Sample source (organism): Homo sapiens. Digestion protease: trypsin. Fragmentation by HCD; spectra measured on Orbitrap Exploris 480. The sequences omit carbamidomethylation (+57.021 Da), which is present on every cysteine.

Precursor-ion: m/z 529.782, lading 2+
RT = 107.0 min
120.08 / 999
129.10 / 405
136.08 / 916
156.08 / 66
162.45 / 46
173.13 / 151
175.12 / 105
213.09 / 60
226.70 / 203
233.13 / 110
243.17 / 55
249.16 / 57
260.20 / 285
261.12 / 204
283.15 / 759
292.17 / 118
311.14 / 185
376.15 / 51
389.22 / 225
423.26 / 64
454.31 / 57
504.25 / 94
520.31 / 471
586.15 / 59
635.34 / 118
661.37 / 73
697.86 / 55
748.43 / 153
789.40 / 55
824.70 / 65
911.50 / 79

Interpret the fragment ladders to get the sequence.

With m/z 529.782 and charge 2+, the precursor has a neutral mass of 1057.549 Da.

From the C-terminus, the y series, with water plus one proton (19.018) as its origin:
y2 260.20: +241.18 = possibly K + L/I (order not shown)
y3 423.26: +163.06 = Y
y4 520.31: +97.05 = P
y5 635.34: +115.03 = D
y6 748.43: +113.09 = L/I
y7 911.50: +163.07 = Y
Spacing between the final y ion and MH+: 147.06 = F

These steps get as far as FYLDPY<gap 241.18>, leaving the gaps open. L is written for L/I.

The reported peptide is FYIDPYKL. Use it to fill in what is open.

The gap of 241.18 is KL, calculated 241.179.
Calculated mass 1057.548 Da; observed 1057.549 Da.

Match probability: 99%
Matched peaks: 120.08 [imm. F] | 136.08 [imm. Y] | 283.15 [a2] | 520.31 [y4] | 260.20 [y2] | 389.22 [int PYK] | 261.12 [int PY] | 311.14 [b2] | 748.43 [y6] | 292.17 [int YK] | 635.34 [y5] | 233.13 [int PY-28] | 504.25 [int DPYK] | 911.50 [y7] | 423.26 [y3] | 213.09 [int DP] | 243.17 [y2-17] | 376.15 [int DPY]